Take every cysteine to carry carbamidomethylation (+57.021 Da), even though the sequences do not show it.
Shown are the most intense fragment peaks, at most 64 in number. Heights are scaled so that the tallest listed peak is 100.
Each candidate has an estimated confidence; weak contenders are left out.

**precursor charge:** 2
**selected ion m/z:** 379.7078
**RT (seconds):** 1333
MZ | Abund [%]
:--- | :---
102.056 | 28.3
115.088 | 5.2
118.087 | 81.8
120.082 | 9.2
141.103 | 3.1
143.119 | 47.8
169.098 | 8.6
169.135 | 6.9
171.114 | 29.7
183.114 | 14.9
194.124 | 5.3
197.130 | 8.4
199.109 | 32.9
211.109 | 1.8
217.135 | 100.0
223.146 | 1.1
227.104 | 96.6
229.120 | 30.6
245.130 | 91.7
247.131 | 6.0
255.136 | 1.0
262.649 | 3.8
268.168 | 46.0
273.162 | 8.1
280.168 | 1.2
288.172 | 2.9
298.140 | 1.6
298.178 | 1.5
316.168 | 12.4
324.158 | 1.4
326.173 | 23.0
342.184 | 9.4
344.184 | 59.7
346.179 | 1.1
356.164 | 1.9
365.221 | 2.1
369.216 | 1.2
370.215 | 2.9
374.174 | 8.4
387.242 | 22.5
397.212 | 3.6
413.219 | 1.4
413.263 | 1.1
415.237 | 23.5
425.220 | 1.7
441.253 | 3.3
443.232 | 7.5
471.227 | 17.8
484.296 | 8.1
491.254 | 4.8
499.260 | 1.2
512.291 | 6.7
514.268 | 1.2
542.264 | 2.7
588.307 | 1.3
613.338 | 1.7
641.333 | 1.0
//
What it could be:
#1 VAPFPEV (near certain, 99%)
Modified residues: none
Theoretical neutral mass: 757.4010 Da
Matched intensity: 90%
Bonds covered: 5 of 6
From protein: Alpha-S1-casein (CSN1S1, P02662)
Location: 40-46
Taxon: Bos taurus
Specificity: one end was not made by the enzyme
Labelled peaks: [(217.14, "int PF-CO"), (227.10, "int PE"), (245.13, "int PF"), (118.09, "y1+"), (344.18, "y3+"), (143.12, "a2+"), (268.17, "b3+"), (199.11, "int PE-CO"), (229.12, "y2-H2O+"), (171.11, "b2+"), (102.06, "imm E"), (415.24, "b4+"), (326.17, "y3-H2O+"), (387.24, "a4+"), (471.23, "int PFPE"), (316.17, "int APF"), (342.18, "int PFP"), (120.08, "imm F"), (169.10, "int AP"), (374.17, "int FPE"), (484.30, "a5+"), (512.29, "b5+"), (247.13, "y2+"), (491.25, "y4+"), (141.10, "int AP-CO"), (356.16, "int FPE-H2O"), (613.34, "a6+"), (413.22, "int APFP"), (588.31, "y5+"), (641.33, "b6+")]

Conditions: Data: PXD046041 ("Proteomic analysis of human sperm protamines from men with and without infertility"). Species of origin: Homo sapiens. Hypotonic sperm lysis, reduction/alkylation, HCl acid extraction and TCA precipitation of protamines; SDS-PAGE protamine 1/2 bands digested with trypsin, chymotrypsin or elastase; nanoLC C18 30 min gradient, Orbitrap Fusion Lumos data-dependent MS/MS. The sample: material: sperm; extract: acid-extracted protamines, gel bands of protamine 1 and 2. Digested with chymotrypsin. The instrument used was Orbitrap Fusion Lumos.